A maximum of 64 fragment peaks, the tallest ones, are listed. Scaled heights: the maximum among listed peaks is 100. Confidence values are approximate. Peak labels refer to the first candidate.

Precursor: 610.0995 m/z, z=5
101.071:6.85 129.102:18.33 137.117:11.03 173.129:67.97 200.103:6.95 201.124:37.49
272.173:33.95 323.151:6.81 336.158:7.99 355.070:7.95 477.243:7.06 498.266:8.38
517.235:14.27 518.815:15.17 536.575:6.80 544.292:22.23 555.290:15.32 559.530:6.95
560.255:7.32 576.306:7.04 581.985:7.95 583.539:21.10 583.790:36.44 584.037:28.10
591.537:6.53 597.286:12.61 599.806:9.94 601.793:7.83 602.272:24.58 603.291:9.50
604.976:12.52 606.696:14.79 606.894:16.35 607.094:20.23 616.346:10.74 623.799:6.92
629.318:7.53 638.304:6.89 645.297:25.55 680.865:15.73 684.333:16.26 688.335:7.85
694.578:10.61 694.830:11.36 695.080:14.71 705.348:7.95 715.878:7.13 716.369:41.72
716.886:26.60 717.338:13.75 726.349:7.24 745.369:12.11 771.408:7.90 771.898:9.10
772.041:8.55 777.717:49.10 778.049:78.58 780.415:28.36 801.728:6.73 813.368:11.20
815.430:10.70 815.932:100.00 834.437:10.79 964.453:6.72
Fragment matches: y2 +PR at 272.173 | y4 +PE at 498.266 | y5 +G at 555.290 | y6 +E at 684.333 | y7 +E at 813.368 | y10^2 +KEK at 599.806 | y19^3 at 726.349 | y21^3 +PG at 777.717 | b5 at 517.235 | b6 +Q at 645.297 | b6^2 at 323.151 | b15^3 at 536.575 | b16^3 +A at 560.255 | b21^3 at 745.369 | p-NH3^5 at 606.696 | immonium Q at 101.071 | p-NH3^5 M+1 at 606.894 | p-NH3^5 M+2 at 607.094 | y21^3 M+1 at 778.049
Putative IDs:
- STRGDQAPGHDREAEAAVKEKEEGPEPR (strong)
Formula: C124H200N42O48 | Calculated mass: 3045.4500 Da | Cleavages seen: 12 of 27 | From protein: Synaptotagmin-like protein 1 (SYTL1, Q8IYJ3) | Position in protein: 111-138 | Measured neutral mass: 3045.461 Da | Order taken from the database: S1-D5, P8-G9, H10-E15, A17-V18, K19-K21, P25-E26, P27-R28

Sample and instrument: The biological material was derived from Homo sapiens. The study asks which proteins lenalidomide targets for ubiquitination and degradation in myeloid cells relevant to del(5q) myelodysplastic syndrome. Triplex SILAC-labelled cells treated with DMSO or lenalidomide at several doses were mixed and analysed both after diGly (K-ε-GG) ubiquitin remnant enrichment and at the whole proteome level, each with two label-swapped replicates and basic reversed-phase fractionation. Triplex SILAC-labelled cells treated with DMSO or lenalidomide; lysates digested, either anti-K-ε-GG (diGly) peptide enrichment or whole proteome; basic reversed-phase fractionation; LC-MS/MS on Q Exactive. Conditions of this sample: extract: whole proteome; method: triplex SILAC (light/medium/heavy), basic reversed-phase fractionation, Q Exactive; silac mix: light lenalidomide 1 uM, medium lenalidomide 10 uM, heavy DMSO; fraction: 05. Peptides were generated by digestion with trypsin. Fragmentation mode: HCD.